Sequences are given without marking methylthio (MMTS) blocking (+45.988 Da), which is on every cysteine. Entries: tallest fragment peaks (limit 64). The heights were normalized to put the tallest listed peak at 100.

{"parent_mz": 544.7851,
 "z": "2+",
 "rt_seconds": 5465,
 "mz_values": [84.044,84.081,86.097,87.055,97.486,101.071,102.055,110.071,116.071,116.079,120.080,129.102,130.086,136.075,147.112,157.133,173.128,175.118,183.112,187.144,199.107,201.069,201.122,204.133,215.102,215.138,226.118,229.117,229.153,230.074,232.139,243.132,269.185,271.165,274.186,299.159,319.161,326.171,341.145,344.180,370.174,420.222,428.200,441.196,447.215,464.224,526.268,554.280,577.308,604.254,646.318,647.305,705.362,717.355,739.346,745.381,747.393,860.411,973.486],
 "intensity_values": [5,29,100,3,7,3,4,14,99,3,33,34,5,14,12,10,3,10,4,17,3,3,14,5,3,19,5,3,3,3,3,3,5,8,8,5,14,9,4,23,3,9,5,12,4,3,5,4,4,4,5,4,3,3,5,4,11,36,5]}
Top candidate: KQYPEVDLP (almost certain, 99%)
Mods: none | Error: +0.6 ppm | Matched intensity: 57% | Protein: ULP1-interacting protein 3 (UIP3, P39547) | Residues: 227-235 | Protein's organism: Saccharomyces cerevisiae | Stretches of unproven order: K1-Y3, P4-E5
Marked peaks: 86.10 (imm L/I); 116.07 (y1); 860.41 (b7); 84.08 (imm K-NH3); 344.18 (y3); 201.12 (EV-CO internal); 136.08 (imm Y); 441.20 (PEVD internal); 420.22 (b3); 326.17 (y3-H2O); 973.49 (b8); 84.04 (imm E-H2O); 646.32 (b5); 554.28 (y5-H2O); 745.38 (b6); 102.06 (imm E); 101.07 (imm Q); 215.10 (VD internal); 229.12 (EV internal); 229.15 (y2)

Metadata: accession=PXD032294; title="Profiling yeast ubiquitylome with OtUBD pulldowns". In terms of species, the sample is from Saccharomyces cerevisiae. Experimental condition: material: whole cell lysate, affinity pulldown eluate; medium: YPD; time: mid-exponential phase. Proteins were proteolysed with trypsin. Spectrometer: Q Exactive.